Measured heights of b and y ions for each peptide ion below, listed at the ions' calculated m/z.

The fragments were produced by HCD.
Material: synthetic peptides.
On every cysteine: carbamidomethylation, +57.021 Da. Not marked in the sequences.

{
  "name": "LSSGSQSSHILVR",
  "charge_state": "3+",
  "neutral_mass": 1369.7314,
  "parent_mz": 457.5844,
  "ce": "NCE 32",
  "peakList": [[175.119,53,"y1+"],[201.123,31,"b2+"],[274.187,20,"y2+"],[319.211,8,"y5++"],[362.727,4,"y6++"],[387.271,52,"y3+"],[406.243,12,"y7++"],[470.272,10,"y8++"],[500.355,42,"y4+"],[513.788,36,"y9++"],[542.299,46,"y10++"],[585.815,64,"y11++"],[629.331,54,"y12++"],[637.414,42,"y5+"],[724.446,54,"y6+"],[811.478,100,"y7+"],[871.390,5,"b9+"],[939.537,23,"y8+"],[984.474,2,"b10+"],[1026.569,10,"y9+"],[1083.591,13,"y10+"]]
}

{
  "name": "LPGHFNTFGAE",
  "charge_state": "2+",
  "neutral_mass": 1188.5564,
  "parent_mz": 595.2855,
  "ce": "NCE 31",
  "peakList": [[148.060,100,"y1+"],[211.144,2,"b2+"],[219.098,37,"y2+"],[276.119,12,"y3+"],[384.195,3,"b7++"],[405.224,5,"b4+"],[423.187,7,"y4+"],[457.730,2,"b8++"],[486.240,9,"b9++"],[521.759,2,"b10++"],[538.743,3,"y10++"],[552.293,7,"b5+"],[666.336,7,"b6+"],[767.383,13,"b7+"],[914.452,14,"b8+"],[971.473,35,"b9+"],[979.427,2,"y9+"],[1042.510,18,"b10+"],[1076.480,5,"y10+"]]
}

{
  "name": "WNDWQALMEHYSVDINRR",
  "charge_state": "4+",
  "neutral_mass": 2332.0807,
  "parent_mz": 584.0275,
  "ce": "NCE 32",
  "peakList": [[175.119,15,"y1+"],[279.677,44,"y4++"],[301.130,12,"b2+"],[386.725,1,"y6++"],[387.204,14,"y9+++"],[416.156,16,"b3+"],[430.241,12,"y7++"],[473.898,14,"y11+++"],[511.593,16,"y12+++"],[511.773,30,"y8++"],[535.272,22,"y13+++"],[558.347,20,"y4+"],[577.958,5,"y14+++"],[580.302,53,"y9++"],[602.236,5,"b4+"],[639.984,4,"y15+++"],[644.823,49,"y10++"],[673.374,1,"y5+"],[678.327,3,"y16+++"],[710.344,87,"y11++"],[720.330,1,"b17+++"],[766.886,65,"y12++"],[802.404,100,"y13++"],[866.433,47,"y14++"],[959.473,9,"y15++"]]
}

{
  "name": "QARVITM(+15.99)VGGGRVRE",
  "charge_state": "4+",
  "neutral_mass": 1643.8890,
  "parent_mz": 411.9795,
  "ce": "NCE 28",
  "peakList": [[148.060,2,"y1+"],[228.140,1,"b4++"],[284.682,2,"b5++"],[335.206,1,"b6++"],[337.191,3,"y6++"],[356.204,3,"b3+"],[359.854,7,"y10+++"],[365.701,76,"y7++"],[403.230,21,"y3+"],[415.236,100,"y8++"],[455.272,13,"b4+"],[482.605,6,"y13+++"],[488.753,49,"y9++"],[506.284,22,"y14+++"],[515.279,2,"b10++"],[539.277,39,"y10++"],[543.790,2,"b11++"],[568.357,7,"b5+"],[595.819,2,"y11++"],[669.404,3,"b6+"],[816.440,1,"b7+"]]
}

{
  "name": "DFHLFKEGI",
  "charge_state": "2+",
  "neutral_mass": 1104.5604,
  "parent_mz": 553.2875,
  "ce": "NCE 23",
  "peakList": [[132.102,9,"y1+"],[189.123,8,"y2+"],[400.162,39,"b3+"],[422.240,100,"y7++"],[446.261,9,"y4+"],[459.229,6,"b7++"],[487.740,9,"b8++"],[495.774,38,"y8++"],[513.246,20,"b4+"],[593.329,40,"y5+"],[660.314,8,"b5+"],[706.413,33,"y6+"],[788.409,6,"b6+"],[843.472,9,"y7+"],[917.452,8,"b7+"],[974.473,5,"b8+"]]
}

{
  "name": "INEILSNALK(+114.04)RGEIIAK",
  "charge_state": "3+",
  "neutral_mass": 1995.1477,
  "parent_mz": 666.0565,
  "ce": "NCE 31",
  "peakList": [[147.113,10,"y1+"],[218.150,16,"y2+"],[228.134,34,"b2+"],[331.234,9,"y3+"],[357.177,48,"b3+"],[393.745,1,"y7++"],[444.318,4,"y4+"],[470.261,8,"b4+"],[514.814,1,"y8++"],[571.356,2,"y9++"],[606.875,4,"y10++"],[630.382,2,"y6+"],[663.896,11,"y11++"],[707.412,55,"y12++"],[763.954,100,"y13++"],[776.926,3,"b13++"],[786.483,2,"y7+"],[820.496,49,"y14++"],[885.018,52,"y15++"],[890.010,2,"b15++"],[925.528,1,"b16++"],[942.039,43,"y16++"],[1028.621,2,"y8+"],[1212.742,1,"y10+"],[1552.844,2,"b13+"]]
}

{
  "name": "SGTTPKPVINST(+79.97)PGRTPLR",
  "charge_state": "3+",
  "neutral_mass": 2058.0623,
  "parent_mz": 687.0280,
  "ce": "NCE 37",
  "peakList": [[145.061,5,"b2+"],[175.119,24,"y1+"],[246.108,14,"b3+"],[385.256,6,"y3+"],[398.743,100,"y7++"],[444.209,2,"b5+"],[486.303,5,"y4+"],[646.330,2,"y11++"],[669.357,3,"b7+"],[744.390,18,"y13++"],[768.425,6,"b8+"],[796.479,13,"y7+"],[856.964,5,"y15++"],[881.509,3,"b9+"]]
}

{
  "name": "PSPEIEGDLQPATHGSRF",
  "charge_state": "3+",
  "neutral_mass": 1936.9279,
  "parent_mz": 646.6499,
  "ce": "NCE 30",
  "peakList": [[166.086,16,"y1+"],[185.092,29,"b2+"],[302.154,5,"y5++"],[322.187,3,"y2+"],[352.677,7,"y6++"],[388.196,4,"y7++"],[409.219,3,"y3+"],[411.187,13,"b4+"],[436.722,55,"y8++"],[466.241,17,"y4+"],[500.752,3,"y9++"],[524.271,10,"b5+"],[557.294,7,"y10++"],[603.300,17,"y5+"],[614.807,5,"y11++"],[643.318,22,"y12++"],[653.314,6,"b6+"],[704.347,19,"y6+"],[707.839,30,"y13++"],[764.381,36,"y14++"],[775.385,9,"y7+"],[825.362,18,"b8+"],[828.902,14,"y15++"],[872.437,100,"y8+"],[877.429,30,"y16++"],[938.447,3,"b9+"],[1000.496,8,"y9+"],[1066.505,5,"b10+"],[1113.580,6,"y10+"],[1285.628,5,"y12+"],[1414.671,3,"y13+"]]
}

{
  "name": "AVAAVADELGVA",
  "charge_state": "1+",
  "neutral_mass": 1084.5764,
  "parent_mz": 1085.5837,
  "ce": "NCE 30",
  "peakList": [[171.113,8,"b2+"],[242.150,45,"b3+"],[313.187,100,"b4+"],[412.255,52,"b5+"],[483.293,21,"b6+"],[598.320,22,"b7+"],[727.362,49,"b8+"],[840.446,8,"b9+"],[897.468,21,"b10+"]]
}

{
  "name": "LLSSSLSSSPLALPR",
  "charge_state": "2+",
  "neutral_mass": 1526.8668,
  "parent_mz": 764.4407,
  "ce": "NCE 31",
  "peakList": [[175.119,3,"y1+"],[227.175,27,"b2+"],[272.172,24,"y2+"],[314.207,11,"b3+"],[385.256,13,"y3+"],[401.239,3,"b4+"],[456.293,6,"y4+"],[488.271,8,"b5+"],[569.377,2,"y5+"],[601.356,2,"b6+"],[666.430,38,"y6+"],[688.388,2,"b7+"],[753.462,28,"y7+"],[840.494,43,"y8+"],[927.526,100,"y9+"],[1040.610,33,"y10+"],[1127.642,26,"y11+"],[1214.674,19,"y12+"],[1301.706,42,"y13+"]]
}